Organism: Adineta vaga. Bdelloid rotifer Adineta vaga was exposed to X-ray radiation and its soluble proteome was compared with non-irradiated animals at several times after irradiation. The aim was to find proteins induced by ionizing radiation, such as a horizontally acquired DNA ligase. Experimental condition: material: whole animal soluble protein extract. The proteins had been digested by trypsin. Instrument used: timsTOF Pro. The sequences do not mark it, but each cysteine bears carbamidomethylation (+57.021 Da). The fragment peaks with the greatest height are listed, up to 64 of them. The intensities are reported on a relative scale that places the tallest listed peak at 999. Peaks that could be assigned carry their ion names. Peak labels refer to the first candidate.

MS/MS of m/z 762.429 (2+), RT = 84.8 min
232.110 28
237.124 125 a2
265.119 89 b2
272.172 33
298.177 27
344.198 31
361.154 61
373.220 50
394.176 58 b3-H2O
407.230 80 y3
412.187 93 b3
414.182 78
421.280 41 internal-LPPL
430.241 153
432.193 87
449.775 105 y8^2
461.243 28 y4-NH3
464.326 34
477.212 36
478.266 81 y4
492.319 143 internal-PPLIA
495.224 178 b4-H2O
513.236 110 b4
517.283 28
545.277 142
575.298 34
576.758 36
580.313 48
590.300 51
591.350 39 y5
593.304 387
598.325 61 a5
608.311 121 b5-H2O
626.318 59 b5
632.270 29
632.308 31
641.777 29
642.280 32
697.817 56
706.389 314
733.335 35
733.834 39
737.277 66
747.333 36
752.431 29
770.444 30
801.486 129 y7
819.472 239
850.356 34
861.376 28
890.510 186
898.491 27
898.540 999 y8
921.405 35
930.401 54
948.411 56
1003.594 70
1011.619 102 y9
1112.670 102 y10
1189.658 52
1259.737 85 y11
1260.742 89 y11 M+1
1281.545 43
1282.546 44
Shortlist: {"TYFTLPPLIAPYK": "99%"}
Modified residues: none
Elemental formula: C77H114N14O18
Intensity explained: 50%
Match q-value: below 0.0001
Observed mass: 1522.843 Da
Residues the ladder does not order: T1-Y2, P7-L8, P11-K13
Likely interfering peptide: CVTAISDGGSFGELALIYGTPR (3+), giving y2 272.17, b3 361.15, y3 373.22, y4 430.24, b4 432.19, b5 545.28, y5 593.30, b6 632.31, y6 706.39, b7 747.33, y7 819.47, b9 861.38, y8 890.51, b10 948.41, y9 1003.59, y11 1189.66, b13 1281.55